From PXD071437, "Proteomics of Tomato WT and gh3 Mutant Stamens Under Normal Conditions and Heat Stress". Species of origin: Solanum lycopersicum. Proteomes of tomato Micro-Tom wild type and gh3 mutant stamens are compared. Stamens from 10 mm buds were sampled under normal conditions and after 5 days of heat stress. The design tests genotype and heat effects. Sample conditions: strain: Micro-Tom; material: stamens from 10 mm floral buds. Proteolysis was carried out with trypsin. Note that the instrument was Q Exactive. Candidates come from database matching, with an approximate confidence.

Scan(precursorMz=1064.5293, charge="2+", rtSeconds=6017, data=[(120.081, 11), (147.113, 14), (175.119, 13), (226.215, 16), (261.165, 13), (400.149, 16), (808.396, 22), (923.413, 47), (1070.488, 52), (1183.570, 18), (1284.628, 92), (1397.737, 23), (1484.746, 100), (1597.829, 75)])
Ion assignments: 175.119 (y1 +R); 808.396 (y7); 923.413 (y8 +D); 1070.488 (y9 +F); 1183.570 (y10 +L); 1284.628 (y11 +T); 1484.746 (y13 +SL); 1597.829 (y14 +I); 400.149 (b5-H2O); 120.081 (imm F)
Leading candidate: GGTDSIISLTLFDENGYGIR 90%
Precursor error: -2.1 ppm | Intensity explained: 87% | Bond coverage: 8 of 19 | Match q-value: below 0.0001 | Protein's organism: Solanum lycopersicum | Precursor neutral mass: 2127.044 Da | Order taken from the database: G1-I6, S8-L9, E14-I19